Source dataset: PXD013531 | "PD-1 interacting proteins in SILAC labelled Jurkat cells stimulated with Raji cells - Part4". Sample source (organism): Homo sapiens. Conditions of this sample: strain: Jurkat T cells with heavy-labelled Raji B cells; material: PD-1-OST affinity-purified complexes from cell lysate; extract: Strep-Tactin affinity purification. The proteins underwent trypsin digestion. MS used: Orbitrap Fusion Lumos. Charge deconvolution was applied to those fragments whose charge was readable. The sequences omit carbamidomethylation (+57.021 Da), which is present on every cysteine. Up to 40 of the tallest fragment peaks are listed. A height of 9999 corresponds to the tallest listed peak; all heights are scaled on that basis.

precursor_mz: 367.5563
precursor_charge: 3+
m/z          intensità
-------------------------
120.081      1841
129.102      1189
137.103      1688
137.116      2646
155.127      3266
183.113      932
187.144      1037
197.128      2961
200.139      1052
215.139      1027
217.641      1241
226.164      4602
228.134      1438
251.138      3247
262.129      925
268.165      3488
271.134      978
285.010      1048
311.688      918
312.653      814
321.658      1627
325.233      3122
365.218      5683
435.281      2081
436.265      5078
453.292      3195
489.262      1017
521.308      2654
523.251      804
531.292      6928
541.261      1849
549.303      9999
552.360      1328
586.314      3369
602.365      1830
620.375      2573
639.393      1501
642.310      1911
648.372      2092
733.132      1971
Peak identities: y1 at 155.127; y2 at 226.164; y3 at 325.233; y4 at 453.292; y5 at 552.360; y6 at 639.393; b2 at 268.165; b3 at 365.218; b3²⁺ at 183.113; b5 at 549.303; b6 at 648.372; y1-H2O at 137.116; y4-H2O at 435.281; y4-NH3 at 436.265; y6-NH3²⁺ at 311.688; b2-NH3 at 251.138; b5-H2O at 531.292; a5 at 521.308; a6 at 620.375; internal VQ-CO at 200.139; internal VQ at 228.134
Possible identities:
1. TR(+10.01)PPSVQVAK(+8.01) [0.99]
Elemental formula: C35[13C]12H83N9[15N]6O14; Error: +0.2 ppm; Intensity explained: 70%; Bond coverage: 8 of 9; Source protein: HLA class II histocompatibility antigen, DM beta chain (HLA-DMB, P28068); Neutral mass: 1099.647 Da; Residues whose order the peaks leave open: T1-R2